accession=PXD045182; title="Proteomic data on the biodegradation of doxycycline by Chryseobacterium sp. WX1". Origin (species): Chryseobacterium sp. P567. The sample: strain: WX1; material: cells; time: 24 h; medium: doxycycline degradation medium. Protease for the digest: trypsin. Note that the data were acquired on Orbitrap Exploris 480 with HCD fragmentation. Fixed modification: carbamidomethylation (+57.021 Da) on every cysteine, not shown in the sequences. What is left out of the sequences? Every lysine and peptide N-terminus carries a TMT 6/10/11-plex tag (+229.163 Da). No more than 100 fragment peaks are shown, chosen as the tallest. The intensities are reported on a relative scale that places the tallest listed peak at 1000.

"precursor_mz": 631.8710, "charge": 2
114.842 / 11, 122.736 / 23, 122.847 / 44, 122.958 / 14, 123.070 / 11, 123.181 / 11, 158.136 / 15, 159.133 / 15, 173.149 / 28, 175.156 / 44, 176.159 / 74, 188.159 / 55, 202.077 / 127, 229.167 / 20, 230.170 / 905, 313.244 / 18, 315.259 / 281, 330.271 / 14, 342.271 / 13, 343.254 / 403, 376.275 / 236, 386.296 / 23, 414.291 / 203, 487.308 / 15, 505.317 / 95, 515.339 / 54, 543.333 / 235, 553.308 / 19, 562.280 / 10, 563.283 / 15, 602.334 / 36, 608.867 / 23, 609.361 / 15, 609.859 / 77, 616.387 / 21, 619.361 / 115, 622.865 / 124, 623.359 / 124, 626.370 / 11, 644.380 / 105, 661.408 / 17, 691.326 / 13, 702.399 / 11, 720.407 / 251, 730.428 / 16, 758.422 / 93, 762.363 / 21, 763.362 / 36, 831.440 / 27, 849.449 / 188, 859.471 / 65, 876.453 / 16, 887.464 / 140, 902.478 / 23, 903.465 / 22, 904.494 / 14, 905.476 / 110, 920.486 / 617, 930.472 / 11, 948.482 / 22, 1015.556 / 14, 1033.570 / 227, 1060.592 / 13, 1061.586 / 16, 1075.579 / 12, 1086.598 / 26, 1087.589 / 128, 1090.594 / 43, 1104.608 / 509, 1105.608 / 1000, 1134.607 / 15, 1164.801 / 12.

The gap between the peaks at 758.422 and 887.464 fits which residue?
The match is glutamate (E): gap 129.042, residue mass 129.043.

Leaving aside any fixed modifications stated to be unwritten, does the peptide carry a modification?
None.

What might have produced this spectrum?
IAETNEK
ID confidence: high, 99%

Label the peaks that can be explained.
376.275 is y1, 505.317 is y2, 619.361 is y3, 720.407 is y4, 849.449 is y5, 920.486 is y6, 343.254 is b1, 414.291 is b2, 543.333 is b3, 644.380 is b4, 758.422 is b5, 887.464 is b6, 487.308 is y2-H2O, 602.334 is y3-NH3, 702.399 is y4-H2O, 831.440 is y5-H2O, 902.478 is y6-H2O, 903.465 is y6-NH3, 626.370 is b4-H2O, 315.259 is a1, 386.296 is a2, 515.339 is a3, 616.387 is a4, 730.428 is a5, 859.471 is a6, 622.865 is prec-H2O++, 623.359 is prec-NH3++, 230.170 is cleaved tag

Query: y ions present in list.
y1, y2, y3, y4, y5 and y6.

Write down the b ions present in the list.
b1, b2, b3, b4, b5 and b6.

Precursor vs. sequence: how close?
Using the theoretical m/z of 631.8715, one obtains an error of -0.7 ppm.

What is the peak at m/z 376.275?
The identity of the m/z 376.275 peak is y1: the last residue (K), charge 1+.